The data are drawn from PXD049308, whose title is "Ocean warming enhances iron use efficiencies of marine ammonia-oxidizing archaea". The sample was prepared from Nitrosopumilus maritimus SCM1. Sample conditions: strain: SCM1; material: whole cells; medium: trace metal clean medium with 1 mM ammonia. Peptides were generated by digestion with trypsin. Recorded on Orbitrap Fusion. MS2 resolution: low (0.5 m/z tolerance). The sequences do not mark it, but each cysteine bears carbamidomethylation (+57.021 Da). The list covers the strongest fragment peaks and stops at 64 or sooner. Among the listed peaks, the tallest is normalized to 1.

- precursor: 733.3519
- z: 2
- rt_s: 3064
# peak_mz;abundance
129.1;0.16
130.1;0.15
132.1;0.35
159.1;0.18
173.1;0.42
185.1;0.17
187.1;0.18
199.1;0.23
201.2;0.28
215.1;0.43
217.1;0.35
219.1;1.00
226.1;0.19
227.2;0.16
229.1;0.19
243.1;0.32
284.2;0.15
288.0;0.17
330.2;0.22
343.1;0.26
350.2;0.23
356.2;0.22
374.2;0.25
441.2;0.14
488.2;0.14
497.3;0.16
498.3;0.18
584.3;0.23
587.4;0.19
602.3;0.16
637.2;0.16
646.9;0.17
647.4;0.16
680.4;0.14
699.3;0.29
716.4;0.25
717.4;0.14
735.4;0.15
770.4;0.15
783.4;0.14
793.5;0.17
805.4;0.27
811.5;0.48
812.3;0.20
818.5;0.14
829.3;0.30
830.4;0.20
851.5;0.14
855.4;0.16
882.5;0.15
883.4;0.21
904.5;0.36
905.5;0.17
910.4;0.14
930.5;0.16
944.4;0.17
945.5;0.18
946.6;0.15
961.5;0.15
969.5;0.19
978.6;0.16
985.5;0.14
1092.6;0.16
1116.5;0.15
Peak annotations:
132.1  y1 +I
219.1  y2 +S
350.2  y3 +M
637.2  y6 +ASE
1092.6  y10
243.1  b2 +EI
374.2  b3 +M
602.3  b5 +LD
716.4  b6 +N
829.3  b7 +I
1116.5  b10 +ASE
356.2  b3-H2O
584.3  b5-H2O
699.3  b6-NH3
811.5  b7-H2O
882.5  b8-H2O
883.4  b8-NH3
969.5  b9-H2O
215.1  a2
717.4  b6 M+1
812.3  b7-H2O M+1
830.4  b7 M+1
Peptide call: EIMLDNIASEMSI
Estimated probability: 99%
Not ruled out: nothing close
Modifications: none
Elemental formula: C61H104N14O23S2
Calculated monoisotopic mass: 1464.6840 Da
Error: +3.6 ppm
Share of listed intensity explained: 44%
Bond coverage: 8 of 12